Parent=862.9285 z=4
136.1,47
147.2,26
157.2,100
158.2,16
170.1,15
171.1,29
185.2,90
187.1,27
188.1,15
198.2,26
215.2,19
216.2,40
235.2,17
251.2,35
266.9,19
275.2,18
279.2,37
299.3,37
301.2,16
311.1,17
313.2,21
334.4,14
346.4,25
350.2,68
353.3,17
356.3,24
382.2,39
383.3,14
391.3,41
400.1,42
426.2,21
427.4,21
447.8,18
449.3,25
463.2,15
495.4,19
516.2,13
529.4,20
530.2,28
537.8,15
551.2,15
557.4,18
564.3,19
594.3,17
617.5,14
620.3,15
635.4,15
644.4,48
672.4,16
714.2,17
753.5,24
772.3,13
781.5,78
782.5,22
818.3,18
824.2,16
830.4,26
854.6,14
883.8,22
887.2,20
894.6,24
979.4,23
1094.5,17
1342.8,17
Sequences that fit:
1. ALNTLDYAVGNLGNHEFNYGLDYLHNALAGAK, probability 99%
Modified residues: none
Calculated monoisotopic mass: 3447.6848 Da
Precursor mass error: +0.0 ppm
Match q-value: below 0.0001
Observed mass: 3447.685 Da
What each peak is: 147.2 [y(1)]; 275.2 [y(3)]; 346.4 [y(4)]; 530.2 [y(6)]; 644.4 [y(7)]; 781.5 [y(8)]; 391.3 [y(8)^2+]; 894.6 [y(9)]; 447.8 [y(9)^2+]; 529.4 [y(10)^2+]; 1342.8 [y(13)]; 753.5 [y(14)^2+]; 830.4 [y(23)^3+]; 887.2 [y(25)^3+]; 185.2 [b(2)]; 299.3 [b(3)]; 400.1 [b(4)]; 382.2 [b(4)-H2O]; 495.4 [b(5)-H2O]; 157.2 [a(2)]; 136.1 [Y immonium]; 782.5 [y(8) isotope]

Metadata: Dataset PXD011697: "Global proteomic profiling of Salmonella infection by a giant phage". Source species: Salmonella phage SPN3US. The sample: material: cells; medium: M9CA medium with glucose. Protein digestion was performed with trypsin. Instrument for these spectra: Orbitrap Fusion Lumos. Fragments were measured at unit resolution, so match them within 0.5 m/z.